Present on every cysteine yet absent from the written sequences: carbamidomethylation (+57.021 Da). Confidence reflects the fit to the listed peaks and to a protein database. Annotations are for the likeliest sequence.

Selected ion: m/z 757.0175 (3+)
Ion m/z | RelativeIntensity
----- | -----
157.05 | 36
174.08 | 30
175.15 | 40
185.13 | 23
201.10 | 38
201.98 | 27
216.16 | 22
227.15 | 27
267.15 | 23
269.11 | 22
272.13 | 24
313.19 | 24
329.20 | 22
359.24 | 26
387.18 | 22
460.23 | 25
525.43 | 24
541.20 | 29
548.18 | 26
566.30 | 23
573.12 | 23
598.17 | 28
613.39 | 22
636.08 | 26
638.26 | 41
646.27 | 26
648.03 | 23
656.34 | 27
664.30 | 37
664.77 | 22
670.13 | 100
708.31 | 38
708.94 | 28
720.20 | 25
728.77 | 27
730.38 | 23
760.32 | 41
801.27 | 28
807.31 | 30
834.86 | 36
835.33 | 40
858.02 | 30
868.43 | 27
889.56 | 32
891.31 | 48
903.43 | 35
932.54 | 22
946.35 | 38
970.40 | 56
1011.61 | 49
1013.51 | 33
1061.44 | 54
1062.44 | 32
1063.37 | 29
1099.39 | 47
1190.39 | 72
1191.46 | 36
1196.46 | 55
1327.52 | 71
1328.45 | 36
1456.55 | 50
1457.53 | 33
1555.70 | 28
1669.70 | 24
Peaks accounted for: 670.13 y5, 1190.39 y9, 1327.52 y10, 1061.44 y8, 1456.55 y11, 891.31 y14++, 175.15 y1, 835.33 y13++, 946.35 y7, 664.30 y10++, 1328.45 y10 isotope, 157.05 y1-H2O, 1191.46 y9 isotope, 1457.53 y11 isotope, 1062.44 y8 isotope, 174.08 a2, 1555.70 y12, 728.77 y11++, 720.20 y11-NH3++ or y11-H2O++, 460.23 a5, 272.13 b3-NH3
Possible sequences:
  NSSQAILVEHEDYLCMGFR: 99%
Mods: only the fixed ones
Theoretical neutral mass: 2268.0303 Da
Cleavages seen: 10 of 18
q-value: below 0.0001

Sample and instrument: Sample source (organism): Trichodesmium erythraeum IMS101. The sample: strain: IMS101. Digestion of the proteins employed trypsin. The data come from Orbitrap Fusion. Expect fragment mass errors of up to 0.5 m/z.